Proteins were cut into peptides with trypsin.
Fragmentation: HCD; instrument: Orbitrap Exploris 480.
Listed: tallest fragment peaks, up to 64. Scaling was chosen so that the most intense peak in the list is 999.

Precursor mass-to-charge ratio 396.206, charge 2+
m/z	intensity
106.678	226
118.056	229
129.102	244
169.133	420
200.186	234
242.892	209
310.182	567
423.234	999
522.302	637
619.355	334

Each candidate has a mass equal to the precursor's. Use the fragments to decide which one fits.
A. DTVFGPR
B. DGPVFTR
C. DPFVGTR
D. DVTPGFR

Choose B, DGPVFTR. Matched fragment ions of the b and y series: 0 for A, 4 for B, 0 for C and 0 for D.

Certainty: 99%
Fragment ions: 423.234: y3+ +FTR, 522.302: y4+ +V, 619.355: y5+ +P, 310.182: y5++